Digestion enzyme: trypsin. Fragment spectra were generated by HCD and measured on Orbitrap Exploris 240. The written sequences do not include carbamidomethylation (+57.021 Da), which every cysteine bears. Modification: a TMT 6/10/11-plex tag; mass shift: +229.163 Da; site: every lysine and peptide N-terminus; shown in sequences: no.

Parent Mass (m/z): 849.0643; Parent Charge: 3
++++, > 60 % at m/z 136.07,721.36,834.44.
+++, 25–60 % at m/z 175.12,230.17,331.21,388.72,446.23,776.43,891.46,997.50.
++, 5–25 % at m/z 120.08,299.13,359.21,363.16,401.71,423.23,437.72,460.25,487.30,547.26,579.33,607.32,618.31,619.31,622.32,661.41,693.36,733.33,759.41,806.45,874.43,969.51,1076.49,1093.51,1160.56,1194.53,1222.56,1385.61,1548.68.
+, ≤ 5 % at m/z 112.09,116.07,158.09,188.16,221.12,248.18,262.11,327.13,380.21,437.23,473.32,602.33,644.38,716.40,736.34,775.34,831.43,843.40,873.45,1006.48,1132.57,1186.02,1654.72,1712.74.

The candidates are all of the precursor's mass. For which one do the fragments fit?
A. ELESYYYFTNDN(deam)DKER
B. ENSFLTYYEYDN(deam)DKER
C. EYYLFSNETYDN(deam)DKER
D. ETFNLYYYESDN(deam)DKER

D fits best. b and y ions matched in the spectrum: 10 for A, 10 for B, 10 for C and 21 for D.

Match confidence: confident, 99%
Labelled peaks:
112.09  R-NH3 immonium
120.08  F immonium
136.07  Y immonium
158.09  y(1)-NH3
175.12  y(1)
230.17  intact tag
262.11  internal-FN
299.13  internal-YY-CO
327.13  internal-YY
331.21  y(3)++
359.21  b(1)
363.16  internal-TFN
380.21  y(4)-NH3++
388.72  y(4)++
437.23  y(5)-H2O++
437.72  y(5)-NH3++
446.23  y(5)++
460.25  b(2)
487.30  internal-KE
547.26  y(7)++
579.33  a(3)
602.33  internal-DKE
607.32  b(3)
644.38  y(3)-NH3
661.41  y(3)
693.36  a(4)
721.36  b(4)
759.41  y(4)-NH3
776.43  y(4)
806.45  a(5)
834.44  b(5)
873.45  y(5)-H2O
874.43  y(5)-NH3
891.46  y(5)
969.51  a(6)
997.50  b(6)
1006.48  y(6)
1076.49  y(7)-NH3
1093.51  y(7)
1132.57  a(7)
1160.56  b(7)
1222.56  y(8)
1385.61  y(9)
1548.68  y(10)
1654.72  b(11)